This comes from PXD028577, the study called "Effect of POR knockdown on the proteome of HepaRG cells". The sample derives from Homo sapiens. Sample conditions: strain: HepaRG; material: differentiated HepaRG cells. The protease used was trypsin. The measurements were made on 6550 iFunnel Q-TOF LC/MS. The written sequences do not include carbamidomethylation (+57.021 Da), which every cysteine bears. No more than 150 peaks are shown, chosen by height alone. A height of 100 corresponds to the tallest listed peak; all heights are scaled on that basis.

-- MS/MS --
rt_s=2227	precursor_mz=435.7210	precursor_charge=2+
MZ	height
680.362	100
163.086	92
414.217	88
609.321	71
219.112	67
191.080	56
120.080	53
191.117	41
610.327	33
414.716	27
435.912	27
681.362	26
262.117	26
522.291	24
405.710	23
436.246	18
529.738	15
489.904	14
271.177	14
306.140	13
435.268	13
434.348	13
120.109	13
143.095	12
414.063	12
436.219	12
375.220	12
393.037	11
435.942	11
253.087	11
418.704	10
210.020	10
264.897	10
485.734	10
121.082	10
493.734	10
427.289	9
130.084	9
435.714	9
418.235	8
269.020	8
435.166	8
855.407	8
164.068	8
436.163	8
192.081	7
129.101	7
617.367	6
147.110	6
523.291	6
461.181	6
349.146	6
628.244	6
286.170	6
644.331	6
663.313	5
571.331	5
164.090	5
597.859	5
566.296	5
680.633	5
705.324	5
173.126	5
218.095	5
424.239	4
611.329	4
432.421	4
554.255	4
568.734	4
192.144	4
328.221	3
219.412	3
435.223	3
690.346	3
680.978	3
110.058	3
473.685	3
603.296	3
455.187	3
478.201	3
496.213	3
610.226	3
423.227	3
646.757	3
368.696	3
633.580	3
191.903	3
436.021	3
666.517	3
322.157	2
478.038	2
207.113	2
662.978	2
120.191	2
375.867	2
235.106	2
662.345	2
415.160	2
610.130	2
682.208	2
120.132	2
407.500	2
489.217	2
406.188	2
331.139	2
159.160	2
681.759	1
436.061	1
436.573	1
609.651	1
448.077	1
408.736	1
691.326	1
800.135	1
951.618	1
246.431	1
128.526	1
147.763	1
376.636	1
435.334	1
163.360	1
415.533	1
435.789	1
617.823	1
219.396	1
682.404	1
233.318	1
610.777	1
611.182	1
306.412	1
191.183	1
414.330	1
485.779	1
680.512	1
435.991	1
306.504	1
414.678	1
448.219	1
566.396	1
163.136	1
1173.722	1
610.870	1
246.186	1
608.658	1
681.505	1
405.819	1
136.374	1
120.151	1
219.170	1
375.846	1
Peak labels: y_1 = 147.110 | y_4 = 522.291 | y_5 = 609.321 | b_2 = 262.117 | b_3 = 349.146 | b_4 = 478.201 | y_1-H2O = 129.101 | y_1-NH3 = 130.084 | b_3-H2O = 331.139 | imm F = 120.080 | y_4 isotope = 523.291
ID: NFSEVFK (confidence 80%)